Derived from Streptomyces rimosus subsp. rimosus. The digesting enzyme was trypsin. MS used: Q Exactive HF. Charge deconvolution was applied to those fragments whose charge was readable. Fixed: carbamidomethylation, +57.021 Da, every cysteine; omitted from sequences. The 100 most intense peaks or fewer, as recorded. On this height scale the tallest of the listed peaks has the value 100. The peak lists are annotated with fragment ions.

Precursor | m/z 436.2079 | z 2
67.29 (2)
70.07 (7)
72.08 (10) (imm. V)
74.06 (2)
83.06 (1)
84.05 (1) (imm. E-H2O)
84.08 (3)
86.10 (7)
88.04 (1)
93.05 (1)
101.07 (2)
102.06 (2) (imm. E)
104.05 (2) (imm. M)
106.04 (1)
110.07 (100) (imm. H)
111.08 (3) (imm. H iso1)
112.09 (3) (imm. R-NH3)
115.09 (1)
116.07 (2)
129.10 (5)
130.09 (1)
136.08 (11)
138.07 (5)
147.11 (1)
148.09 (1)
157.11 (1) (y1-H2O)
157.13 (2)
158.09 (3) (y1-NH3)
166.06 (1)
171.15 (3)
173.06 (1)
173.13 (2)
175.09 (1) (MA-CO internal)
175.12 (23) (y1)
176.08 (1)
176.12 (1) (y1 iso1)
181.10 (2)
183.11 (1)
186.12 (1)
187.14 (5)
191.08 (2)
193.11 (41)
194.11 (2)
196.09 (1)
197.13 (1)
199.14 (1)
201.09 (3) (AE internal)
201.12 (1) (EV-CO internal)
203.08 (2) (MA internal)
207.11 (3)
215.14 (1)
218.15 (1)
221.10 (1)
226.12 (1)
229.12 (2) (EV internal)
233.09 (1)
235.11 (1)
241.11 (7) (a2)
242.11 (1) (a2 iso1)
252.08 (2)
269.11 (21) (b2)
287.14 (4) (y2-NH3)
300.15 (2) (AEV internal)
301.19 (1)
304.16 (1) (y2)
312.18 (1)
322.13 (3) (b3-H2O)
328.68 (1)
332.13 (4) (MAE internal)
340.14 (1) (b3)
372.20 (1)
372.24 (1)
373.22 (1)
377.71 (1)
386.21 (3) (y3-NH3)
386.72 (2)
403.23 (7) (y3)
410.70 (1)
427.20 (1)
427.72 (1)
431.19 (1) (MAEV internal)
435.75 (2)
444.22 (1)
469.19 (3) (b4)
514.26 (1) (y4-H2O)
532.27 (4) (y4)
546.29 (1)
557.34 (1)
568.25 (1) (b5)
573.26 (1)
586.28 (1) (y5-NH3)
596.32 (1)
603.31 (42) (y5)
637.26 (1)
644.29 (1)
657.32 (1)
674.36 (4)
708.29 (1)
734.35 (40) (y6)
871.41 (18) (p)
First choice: HMAEVER 0.99
Formula: C35H58N12O12S; Monoisotopic mass: 870.4018 Da; Mass error: -0.6 ppm; Intensity explained: 68%; From protein: DinB superfamily protein (SRIMR7_34780, A0ABY3ZBS5); Residues: 43-49